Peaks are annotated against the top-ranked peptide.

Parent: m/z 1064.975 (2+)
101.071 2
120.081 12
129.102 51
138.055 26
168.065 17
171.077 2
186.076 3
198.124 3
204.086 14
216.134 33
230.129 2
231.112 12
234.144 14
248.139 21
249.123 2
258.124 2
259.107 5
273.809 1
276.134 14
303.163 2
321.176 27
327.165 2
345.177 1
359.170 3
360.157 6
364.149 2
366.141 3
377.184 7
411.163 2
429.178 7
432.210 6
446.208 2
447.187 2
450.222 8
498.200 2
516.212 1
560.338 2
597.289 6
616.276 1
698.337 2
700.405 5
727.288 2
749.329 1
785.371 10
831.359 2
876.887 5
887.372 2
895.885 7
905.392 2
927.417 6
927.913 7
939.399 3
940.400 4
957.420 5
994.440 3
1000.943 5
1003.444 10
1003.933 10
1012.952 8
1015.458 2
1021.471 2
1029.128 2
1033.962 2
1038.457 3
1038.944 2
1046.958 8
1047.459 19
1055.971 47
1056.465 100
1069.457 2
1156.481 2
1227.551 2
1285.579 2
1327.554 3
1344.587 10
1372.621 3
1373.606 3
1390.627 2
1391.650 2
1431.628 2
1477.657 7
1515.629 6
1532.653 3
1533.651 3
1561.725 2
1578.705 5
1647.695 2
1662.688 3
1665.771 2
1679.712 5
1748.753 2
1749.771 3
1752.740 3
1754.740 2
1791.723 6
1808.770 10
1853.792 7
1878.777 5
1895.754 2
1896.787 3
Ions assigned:
101.071 a1
120.081 Imm-F
216.134 y2-H2O
231.112 int FT-H2O
234.144 y2
248.139 a2
249.123 int FT
258.124 b2-H2O
259.107 b2-NH3
276.134 b2
303.163 y3-H2O
321.176 y3
327.165 int ESK-H2O
345.177 int ESK
359.170 b3-H2O
360.157 b3-NH3
364.149 int FES
377.184 b3
432.210 y4-H2O
446.208 b4-H2O
447.187 b4-NH3
450.222 y4
597.289 y5
698.337 y6
785.371 y7
831.359 b15-H2O++
876.887 y16++
895.885 b16-H2O++
927.417 y17++
927.913 y17++ isotope
939.399 y9-H2O
940.400 y9-NH3
957.420 y9
1000.943 y18++
1003.444 b18-H2O++
1003.933 b18-NH3++
1055.971 p-H2O++
1056.465 p-NH3++
1227.551 y11
1327.554 b12-NH3
1344.587 b12
1372.621 y12-H2O
1373.606 y12-NH3
1390.627 y12
1431.628 b13
1477.657 y13
1515.629 b14-NH3
1532.653 b14
1533.651 b14 isotope
1578.705 y14
1647.695 y15-H2O
1662.688 b15-NH3
1679.712 b15
1752.740 y16
1791.723 b16-NH3
1808.770 b16
1853.792 y17
1878.777 b17-NH3
Call: QFTSSTSYNRGDSTFESKS (0.99)
Intensity explained: 70%
Bond coverage: 14 of 18
Organism: Homo sapiens
Neutral mass: 2127.935 Da
Residues the ladder does not order: N9-R10, G11-D12, K18-S19

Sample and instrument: Sample species: Homo sapiens. Conditions of this sample: material: ejaculated spermatozoa. The spectra were recorded with HCD fragmentation.